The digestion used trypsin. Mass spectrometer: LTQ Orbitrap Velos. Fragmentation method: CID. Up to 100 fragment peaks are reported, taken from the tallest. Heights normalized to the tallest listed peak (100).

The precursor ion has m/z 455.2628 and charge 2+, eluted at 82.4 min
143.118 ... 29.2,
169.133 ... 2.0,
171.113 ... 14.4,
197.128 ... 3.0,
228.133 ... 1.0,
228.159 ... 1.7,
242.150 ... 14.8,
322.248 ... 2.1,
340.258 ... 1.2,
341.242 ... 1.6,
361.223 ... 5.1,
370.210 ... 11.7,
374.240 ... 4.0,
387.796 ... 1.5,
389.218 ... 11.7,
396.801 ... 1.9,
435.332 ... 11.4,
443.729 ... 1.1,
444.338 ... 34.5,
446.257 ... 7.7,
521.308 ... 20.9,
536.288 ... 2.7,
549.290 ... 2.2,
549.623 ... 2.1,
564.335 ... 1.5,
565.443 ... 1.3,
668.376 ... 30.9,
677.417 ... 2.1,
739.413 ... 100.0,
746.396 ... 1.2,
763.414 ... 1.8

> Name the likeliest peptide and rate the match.
GIAFFNLK (secure, 99%)

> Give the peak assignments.
374.240 [y3], 521.308 [y4], 668.376 [y5], 739.413 [y6], 370.210 [y6^2], 171.113 [b2], 242.150 [b3], 389.218 [b4], 536.288 [b5], 763.414 [b7], 143.118 [a2], 361.223 [a4], 446.257 [p-18^2], 228.133 [internal NL]

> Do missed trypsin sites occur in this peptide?
There are none.

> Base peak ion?
The peak at m/z 739.413 is assigned to y6, which represents the last 6 residues (AFFNLK), charge 1+.

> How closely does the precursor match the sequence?
With a calculated m/z of 455.2633, the error comes to -1.0 ppm.